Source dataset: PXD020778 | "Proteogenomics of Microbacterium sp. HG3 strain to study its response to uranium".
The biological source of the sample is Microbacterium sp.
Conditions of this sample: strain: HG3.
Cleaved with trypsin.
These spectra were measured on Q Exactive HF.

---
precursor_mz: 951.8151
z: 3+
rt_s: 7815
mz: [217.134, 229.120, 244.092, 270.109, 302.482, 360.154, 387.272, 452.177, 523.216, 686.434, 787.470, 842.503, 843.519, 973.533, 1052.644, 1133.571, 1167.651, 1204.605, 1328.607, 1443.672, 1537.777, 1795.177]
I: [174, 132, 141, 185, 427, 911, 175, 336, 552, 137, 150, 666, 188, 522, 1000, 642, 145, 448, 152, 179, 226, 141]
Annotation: 842.503 [y8]; 1052.644 [y10 +PL]; 1167.651 [y11 +D]; 452.177 [b5]; 523.216 [b6 +A]; 1328.607 [b13]; 1204.605 [b23(2+)]; 229.120 [int LD]; 244.092 [int NE]; 270.109 [int GPD]; 360.154 [int PFD]
Candidates:
* (pyro)-QAGPDAFKLSSNENPFDPLPSVLDALK (confidence 90%)
Chemical formula: C129H197N31O42; Residues the ladder does not order: Q1-D5, F7-E13, N14-F16, P18-L19, P20-L23, D24-K27
Apparently also in the isolation window: LPNLFHLATDVEGELAC(cam)GETALDLVR (3+), giving 387.272 [y3]; 787.470 [y7]; 973.533 [y9]; 1133.571 [y10]